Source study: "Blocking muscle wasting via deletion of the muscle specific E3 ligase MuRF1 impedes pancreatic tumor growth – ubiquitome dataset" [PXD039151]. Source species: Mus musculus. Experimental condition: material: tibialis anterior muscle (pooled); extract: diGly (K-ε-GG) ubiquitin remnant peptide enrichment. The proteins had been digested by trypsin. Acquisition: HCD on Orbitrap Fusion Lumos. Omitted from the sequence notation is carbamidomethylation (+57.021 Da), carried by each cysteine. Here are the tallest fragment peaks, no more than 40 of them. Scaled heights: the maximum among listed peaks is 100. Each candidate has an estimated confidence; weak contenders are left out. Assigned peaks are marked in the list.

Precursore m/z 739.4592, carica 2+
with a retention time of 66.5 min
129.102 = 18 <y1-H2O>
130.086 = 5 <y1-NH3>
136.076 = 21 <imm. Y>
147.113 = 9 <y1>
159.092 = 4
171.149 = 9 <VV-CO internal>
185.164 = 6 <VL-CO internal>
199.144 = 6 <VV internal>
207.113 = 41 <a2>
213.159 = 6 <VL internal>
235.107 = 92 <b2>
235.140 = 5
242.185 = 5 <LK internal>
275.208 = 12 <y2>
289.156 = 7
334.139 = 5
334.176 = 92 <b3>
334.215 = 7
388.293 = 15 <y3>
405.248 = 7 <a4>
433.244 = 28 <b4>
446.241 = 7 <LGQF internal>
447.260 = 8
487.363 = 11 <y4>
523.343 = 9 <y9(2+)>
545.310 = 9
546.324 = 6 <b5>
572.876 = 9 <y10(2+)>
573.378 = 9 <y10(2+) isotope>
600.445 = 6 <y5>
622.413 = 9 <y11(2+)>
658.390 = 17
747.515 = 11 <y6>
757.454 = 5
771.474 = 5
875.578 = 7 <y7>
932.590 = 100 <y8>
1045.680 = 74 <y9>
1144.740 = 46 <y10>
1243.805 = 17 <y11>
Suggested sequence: AYVVLGQFLVLKK
Posterior probability: 0.99
Modified residues: none
Elemental formula: C73H120N16O16
Precursor mass error: -2.0 ppm
Matched intensity: 90%
Backbone bonds with an ion: 11 of 12
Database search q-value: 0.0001
From protein: Barrier-to-autointegration factor (Banf1, O54962)
Location: 42-54
Neutral mass: 1476.904 Da
Order taken from the database: A1-Y2